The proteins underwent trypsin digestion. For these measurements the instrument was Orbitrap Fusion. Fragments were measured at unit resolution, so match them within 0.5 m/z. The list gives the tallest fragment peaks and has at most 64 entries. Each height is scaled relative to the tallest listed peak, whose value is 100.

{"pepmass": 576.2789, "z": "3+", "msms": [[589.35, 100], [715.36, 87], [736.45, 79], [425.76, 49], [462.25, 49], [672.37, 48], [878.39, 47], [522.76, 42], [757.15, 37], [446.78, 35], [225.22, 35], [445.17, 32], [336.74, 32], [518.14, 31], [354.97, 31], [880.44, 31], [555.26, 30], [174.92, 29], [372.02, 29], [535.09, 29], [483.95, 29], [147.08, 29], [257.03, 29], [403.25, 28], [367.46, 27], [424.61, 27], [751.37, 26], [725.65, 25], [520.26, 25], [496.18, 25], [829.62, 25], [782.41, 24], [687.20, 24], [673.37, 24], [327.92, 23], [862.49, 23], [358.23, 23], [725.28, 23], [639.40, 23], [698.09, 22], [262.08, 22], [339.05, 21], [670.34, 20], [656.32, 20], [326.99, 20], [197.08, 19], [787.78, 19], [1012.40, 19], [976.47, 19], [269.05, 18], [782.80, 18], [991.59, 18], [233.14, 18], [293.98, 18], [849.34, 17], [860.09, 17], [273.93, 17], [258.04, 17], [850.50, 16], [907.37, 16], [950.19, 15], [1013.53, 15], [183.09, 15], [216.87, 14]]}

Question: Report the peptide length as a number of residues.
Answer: The peptide has 14 residues.

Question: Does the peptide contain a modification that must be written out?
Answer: Yes: oxidation on M9.

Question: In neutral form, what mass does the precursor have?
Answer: 1725.815 Da, from (m/z − 1.00728) × 3.

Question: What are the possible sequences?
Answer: YNSHNVYIM(ox)ADKQK
Certainty: confident

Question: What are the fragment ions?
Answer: 147.08 y1, 403.25 y3, 518.14 y4, 589.35 y5, 736.45 y6, 725.65 y12 2+, 715.36 b6, 358.23 b6 2+, 878.39 b7, 991.59 b8, 496.18 b8 2+

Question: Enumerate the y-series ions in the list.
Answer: y1, y3, y4, y5, y6 and y12.

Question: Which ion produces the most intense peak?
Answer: The signal at m/z 589.35 corresponds to y5, namely the last 5 residues (ADKQK), charge 1+.